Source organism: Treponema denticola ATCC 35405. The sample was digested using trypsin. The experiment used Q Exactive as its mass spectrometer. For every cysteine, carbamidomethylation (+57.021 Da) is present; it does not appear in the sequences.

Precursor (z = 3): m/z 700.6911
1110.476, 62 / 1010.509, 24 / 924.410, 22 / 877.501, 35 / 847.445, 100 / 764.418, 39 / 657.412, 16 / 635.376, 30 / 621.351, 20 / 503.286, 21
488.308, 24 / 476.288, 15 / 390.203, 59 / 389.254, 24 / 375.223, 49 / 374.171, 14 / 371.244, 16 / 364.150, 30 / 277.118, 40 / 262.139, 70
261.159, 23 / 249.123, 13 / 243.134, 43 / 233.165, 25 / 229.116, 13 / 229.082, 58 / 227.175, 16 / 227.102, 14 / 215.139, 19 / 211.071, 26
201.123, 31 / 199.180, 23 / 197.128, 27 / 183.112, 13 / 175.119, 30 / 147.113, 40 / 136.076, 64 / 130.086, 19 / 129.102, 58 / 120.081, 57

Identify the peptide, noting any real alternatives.
KFISSMDDADIIEFLIDK
Probability correct: 99%

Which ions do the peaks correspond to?
147.113 = y1 | 262.139 = y2 | 375.223 = y3 | 488.308 = y4 | 635.376 = y5 | 764.418 = y6 | 877.501 = y7 | 389.254 = b3 | 476.288 = b4 | 924.410 = b8 | 1110.476 = b10 | 129.102 = y1-H2O | 130.086 = y1-NH3 | 371.244 = b3-H2O | 390.203 = internal IEF | 503.286 = internal IIEF | 120.081 = F immonium

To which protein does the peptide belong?
Transcription termination factor Rho (rho, Q73MK5), residues 509 to 526.

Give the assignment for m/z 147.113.
Ion: y1. m/z: 147.113. Corresponds to the last residue (K), charge 1+.

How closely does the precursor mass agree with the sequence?
Since the calculated m/z is 700.6905, the error works out to +0.9 ppm.

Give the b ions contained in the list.
b3, b4, b8 and b10.